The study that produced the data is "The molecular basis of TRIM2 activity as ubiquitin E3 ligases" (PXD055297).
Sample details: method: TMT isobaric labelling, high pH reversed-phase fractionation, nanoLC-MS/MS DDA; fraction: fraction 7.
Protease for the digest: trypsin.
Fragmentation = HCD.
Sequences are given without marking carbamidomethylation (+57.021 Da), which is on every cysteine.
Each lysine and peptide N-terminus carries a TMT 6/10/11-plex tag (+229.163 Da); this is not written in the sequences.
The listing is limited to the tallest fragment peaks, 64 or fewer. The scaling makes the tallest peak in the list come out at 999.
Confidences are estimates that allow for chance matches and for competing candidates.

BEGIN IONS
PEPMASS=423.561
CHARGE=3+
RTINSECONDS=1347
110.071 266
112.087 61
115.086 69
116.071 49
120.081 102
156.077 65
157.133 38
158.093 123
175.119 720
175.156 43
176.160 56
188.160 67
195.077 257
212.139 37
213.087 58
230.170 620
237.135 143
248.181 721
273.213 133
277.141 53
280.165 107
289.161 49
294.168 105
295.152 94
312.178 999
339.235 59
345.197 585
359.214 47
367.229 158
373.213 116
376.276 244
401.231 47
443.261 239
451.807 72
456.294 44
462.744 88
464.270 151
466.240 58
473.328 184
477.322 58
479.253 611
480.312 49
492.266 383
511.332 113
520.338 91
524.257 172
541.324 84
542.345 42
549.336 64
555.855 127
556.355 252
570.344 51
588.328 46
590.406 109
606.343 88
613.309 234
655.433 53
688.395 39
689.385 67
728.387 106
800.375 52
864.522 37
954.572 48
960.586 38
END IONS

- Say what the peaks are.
  y1 +R = 175.119, y2 +H = 312.178, y4 +PD = 524.257, y7^2 +FPR = 462.744, b1 +D = 345.197, b2 +F = 492.266, b4^2 +PR = 373.213, b6^2 +PD = 479.253, y1-17 = 158.093, y2-18 = 294.168, y2-17 = 295.152, b4-17 = 728.387, a2 = 464.270, int PD = 213.087, int FPR = 401.231, int PRPD = 466.240, immonium H = 110.071, immonium R-17 = 112.087, immonium F = 120.081, intact tag = 230.170

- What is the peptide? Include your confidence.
  DFPRPDHR, 98%

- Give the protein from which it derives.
  Scaffold attachment factor B2 (SAFB2, Q14151, Homo sapiens), residues 757 to 764; number of other genes with the same peptide: 1.